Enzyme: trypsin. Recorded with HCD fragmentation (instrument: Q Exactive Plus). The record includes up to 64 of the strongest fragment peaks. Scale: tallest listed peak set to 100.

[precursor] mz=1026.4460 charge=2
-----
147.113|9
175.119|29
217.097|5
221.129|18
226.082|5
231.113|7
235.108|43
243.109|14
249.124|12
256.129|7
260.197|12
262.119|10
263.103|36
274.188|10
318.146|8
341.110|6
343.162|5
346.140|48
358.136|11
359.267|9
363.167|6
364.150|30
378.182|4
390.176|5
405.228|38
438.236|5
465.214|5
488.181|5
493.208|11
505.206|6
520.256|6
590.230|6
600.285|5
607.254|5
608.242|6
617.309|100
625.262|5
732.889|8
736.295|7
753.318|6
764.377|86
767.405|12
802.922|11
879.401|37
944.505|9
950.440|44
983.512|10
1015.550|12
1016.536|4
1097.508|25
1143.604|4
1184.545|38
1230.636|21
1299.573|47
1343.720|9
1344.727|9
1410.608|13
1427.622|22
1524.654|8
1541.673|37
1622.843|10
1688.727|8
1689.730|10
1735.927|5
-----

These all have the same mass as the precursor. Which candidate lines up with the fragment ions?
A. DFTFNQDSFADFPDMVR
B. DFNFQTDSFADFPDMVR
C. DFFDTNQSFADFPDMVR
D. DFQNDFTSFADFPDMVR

A
Ion matches (b and y): 18 for A, 13 for B, 11 for C and 12 for D.

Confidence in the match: firm, 99%
Marked peaks: 617.309 y5; 764.377 y6; 346.140 b3-H2O; 1299.573 y11; 950.440 y8; 235.108 a2; 1184.545 y10; 405.228 y3; 1541.673 y13; 879.401 y7; 263.103 b2; 364.150 b3; 175.119 y1; 1097.508 y9; 1427.622 y12; 221.129 int(FT-CO); 243.109 int(NQ); 1410.608 y12-NH3; 249.124 int(FT); 493.208 b4-H2O; 358.136 int(NQD); 1689.730 y14+i; 274.188 y2; 262.119 int(FN); 1524.654 y13-NH3; 1688.727 y14; 736.295 b6-NH3; 231.113 int(FT-H2O); 363.167 int(TFN); 505.206 int(FNQD); 753.318 b6; 608.242 b5-NH3; 520.256 y4; 600.285 y5-NH3; 607.254 b5-H2O; 390.176 int(FNQ); 625.262 b5